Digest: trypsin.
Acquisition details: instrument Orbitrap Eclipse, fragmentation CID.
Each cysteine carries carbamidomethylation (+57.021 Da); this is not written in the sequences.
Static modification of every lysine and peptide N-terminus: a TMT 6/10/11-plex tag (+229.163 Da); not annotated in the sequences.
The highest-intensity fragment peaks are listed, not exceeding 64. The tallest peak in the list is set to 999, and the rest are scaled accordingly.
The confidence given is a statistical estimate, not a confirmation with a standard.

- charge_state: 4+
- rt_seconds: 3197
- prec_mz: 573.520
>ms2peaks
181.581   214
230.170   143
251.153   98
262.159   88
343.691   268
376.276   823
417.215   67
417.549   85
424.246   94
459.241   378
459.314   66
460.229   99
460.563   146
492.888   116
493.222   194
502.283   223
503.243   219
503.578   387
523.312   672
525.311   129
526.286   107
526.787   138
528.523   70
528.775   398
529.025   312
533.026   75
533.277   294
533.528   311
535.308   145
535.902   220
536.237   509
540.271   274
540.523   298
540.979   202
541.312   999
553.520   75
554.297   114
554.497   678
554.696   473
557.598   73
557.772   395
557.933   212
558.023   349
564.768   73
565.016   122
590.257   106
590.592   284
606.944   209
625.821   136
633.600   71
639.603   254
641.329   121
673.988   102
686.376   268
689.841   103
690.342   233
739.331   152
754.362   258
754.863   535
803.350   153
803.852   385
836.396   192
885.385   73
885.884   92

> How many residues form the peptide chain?
It has 13 residues.

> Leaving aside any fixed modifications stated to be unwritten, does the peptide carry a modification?
Yes; phosphorylation on S7 and oxidation on M12.

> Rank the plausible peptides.
RDHYIHS(+79.97)EEEYM(+15.99)K (confidence 99%)

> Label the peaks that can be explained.
y1 376.276
y2 523.312
y3 686.376
y3^2+ 343.691
b10-98^2+ 754.362
b10^3+ 535.902
b9^3+ iso1 493.222
b10^2+ 803.350
intact tag 230.170
b6^2+ iso1 526.787
b9^3+ 492.888
b6^2+ 526.286
b11^3+ 590.257
b9-98^2+ 689.841
b2^2+ 251.153
y2^2+ 262.159
y2-64 459.314

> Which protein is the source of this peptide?
Uncharacterized protein (PF3D7_1358200, C0H5I8), residues 111 to 123.

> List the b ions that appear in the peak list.
b2, b6, b9, b10 and b11.